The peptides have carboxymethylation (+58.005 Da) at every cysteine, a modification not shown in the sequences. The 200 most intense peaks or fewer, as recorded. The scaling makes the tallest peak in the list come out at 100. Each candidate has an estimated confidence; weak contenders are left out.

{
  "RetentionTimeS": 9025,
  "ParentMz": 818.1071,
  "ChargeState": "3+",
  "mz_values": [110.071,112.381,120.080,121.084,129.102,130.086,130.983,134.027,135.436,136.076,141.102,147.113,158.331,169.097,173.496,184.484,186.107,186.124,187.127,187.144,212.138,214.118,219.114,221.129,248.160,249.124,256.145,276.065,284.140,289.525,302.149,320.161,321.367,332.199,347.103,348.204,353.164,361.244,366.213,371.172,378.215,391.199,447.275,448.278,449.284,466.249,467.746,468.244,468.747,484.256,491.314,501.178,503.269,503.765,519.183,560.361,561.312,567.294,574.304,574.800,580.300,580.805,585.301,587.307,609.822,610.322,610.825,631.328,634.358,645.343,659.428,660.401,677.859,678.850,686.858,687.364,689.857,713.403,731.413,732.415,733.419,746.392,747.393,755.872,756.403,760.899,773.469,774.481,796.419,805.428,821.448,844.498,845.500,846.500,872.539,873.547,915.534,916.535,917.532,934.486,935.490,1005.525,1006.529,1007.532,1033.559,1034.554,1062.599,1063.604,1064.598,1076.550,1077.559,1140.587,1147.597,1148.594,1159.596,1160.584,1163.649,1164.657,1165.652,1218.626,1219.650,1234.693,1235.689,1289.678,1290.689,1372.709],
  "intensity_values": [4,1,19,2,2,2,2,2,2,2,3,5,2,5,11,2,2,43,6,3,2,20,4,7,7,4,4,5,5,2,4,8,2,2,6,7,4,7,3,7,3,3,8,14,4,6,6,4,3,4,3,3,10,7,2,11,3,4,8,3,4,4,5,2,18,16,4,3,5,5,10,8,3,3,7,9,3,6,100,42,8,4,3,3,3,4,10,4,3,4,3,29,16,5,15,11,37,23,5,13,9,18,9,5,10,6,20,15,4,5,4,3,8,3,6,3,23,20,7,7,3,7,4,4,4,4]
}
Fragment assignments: y1 at 147.113 | y2 at 248.160 | y3 at 361.244 | y4 at 448.278 | y5 at 634.358 | y6 at 731.413 | y6^2 at 366.213 | y7 at 844.498 | y8 at 915.534 | y9 at 1062.599 | y10 at 1163.649 | y11 at 1234.693 | b2 at 214.118 | b5 at 561.312 | b7 at 773.469 | b8 at 872.539 | b9 at 1033.559 | b10 at 1147.597 | b10^2 at 574.304 | b11 at 1218.626 | b11^2 at 609.822 | b12 at 1289.678 | b12^2 at 645.343 | y1-H2O at 129.102 | y1-NH3 at 130.086 | y6-H2O at 713.403 | b13-H2O at 1372.709 | b13-H2O^2 at 686.858 | b13-NH3^2 at 687.364 | b14-NH3^2 at 760.899 | b15-NH3^2 at 796.419 | a2 at 186.124 | internal-FA at 219.114 | internal-TF-CO at 221.129 | internal-TF at 249.124 | internal-PW-CO at 256.145 | internal-CN at 276.065 | internal-PW at 284.140 | internal-ATF-H2O at 302.149 | internal-ATF at 320.161 | internal-FAL at 332.199 | internal-CNA at 347.103 | internal-PLH at 348.204 | internal-PWS-H2O at 353.164 | internal-PWS at 371.172 | internal-AATF at 391.199 | internal-VPLH at 447.275 | internal-LPWS at 484.256 | internal-PLHVL at 560.361 | internal-PLHVLV at 659.428 | immonium H at 110.071 | immonium F at 120.080 | immonium F isotope at 121.084 | a2 isotope at 187.127 | y4 isotope at 449.284 | b11^2 isotope at 610.322 | b11^2 2nd isotope at 610.825 | y6 isotope at 732.415 | y6 2nd isotope at 733.419 | y7 isotope at 845.500 | y7 2nd isotope at 846.500 | b8 isotope at 873.547 | y8 isotope at 916.535 | y8 2nd isotope at 917.532 | b9 isotope at 1034.554 | y9 isotope at 1063.604 | b10 isotope at 1148.594 | y10 isotope at 1164.657 | y10 2nd isotope at 1165.652 | y11 isotope at 1235.689 | b12 isotope at 1290.689
Ranked matches:
1. NVPLHVLVCNAATFALPWSLTK (confident)
PTMs: only the fixed ones | Theoretical neutral mass: 2451.2984 Da | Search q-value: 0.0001 | Organism: Homo sapiens | Measured neutral mass: 2451.299 Da

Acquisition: In terms of species, the sample is from Homo sapiens. Experimental condition: material: immortalized podocytes, streptavidin pulldown; treatment: BioID bait Rac1; genotype: nucleotide-free mutant. The sample was digested using trypsin. Spectra from Orbitrap Fusion.